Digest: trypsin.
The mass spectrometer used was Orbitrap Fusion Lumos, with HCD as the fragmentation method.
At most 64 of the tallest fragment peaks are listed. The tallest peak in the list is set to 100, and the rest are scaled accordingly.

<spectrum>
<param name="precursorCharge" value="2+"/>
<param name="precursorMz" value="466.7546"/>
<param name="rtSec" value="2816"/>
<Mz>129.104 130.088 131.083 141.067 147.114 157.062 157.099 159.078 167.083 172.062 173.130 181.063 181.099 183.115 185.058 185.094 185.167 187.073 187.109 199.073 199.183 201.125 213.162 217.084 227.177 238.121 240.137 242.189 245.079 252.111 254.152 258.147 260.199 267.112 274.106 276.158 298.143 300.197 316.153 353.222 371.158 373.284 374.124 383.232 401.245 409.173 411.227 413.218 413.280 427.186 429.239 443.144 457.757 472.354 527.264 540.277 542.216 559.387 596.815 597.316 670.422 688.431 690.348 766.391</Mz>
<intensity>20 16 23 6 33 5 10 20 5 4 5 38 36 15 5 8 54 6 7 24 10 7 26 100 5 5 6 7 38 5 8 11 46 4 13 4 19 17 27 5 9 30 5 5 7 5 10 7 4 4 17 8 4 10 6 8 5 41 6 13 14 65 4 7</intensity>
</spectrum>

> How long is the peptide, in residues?
8 residues.

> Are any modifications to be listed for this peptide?
No modifications to list.

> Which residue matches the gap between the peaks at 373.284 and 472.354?
Here the gap is 99.070, a match for valine (V) with its residue mass of 99.068.

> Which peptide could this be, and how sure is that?
DEESVILK
Est. probability: 99%

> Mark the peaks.
217.084 a2, 688.431 y6, 185.167 VI-CO internal, 260.199 y2, 559.387 y5, 245.079 b2, 147.114 y1, 373.284 y3, 316.153 ESV internal, 213.162 VI internal, 129.104 y1-H2O, 298.143 ESV-H2O internal, 300.197 SVI internal, 429.239 ESVI internal, 130.088 y1-NH3, 670.422 y6-H2O, 472.354 y4, 199.183 IL-CO internal, 443.144 b4-H2O, 242.189 y2-H2O, 187.109 SV internal, 227.177 IL internal, 542.216 b5-H2O, 374.124 b3, 413.280 SVIL internal

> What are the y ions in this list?
y1, y2, y3, y4, y5 and y6.

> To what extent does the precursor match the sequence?
The error is +9.0 ppm relative to the theoretical m/z of 466.7504.

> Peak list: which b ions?
b2 and b3.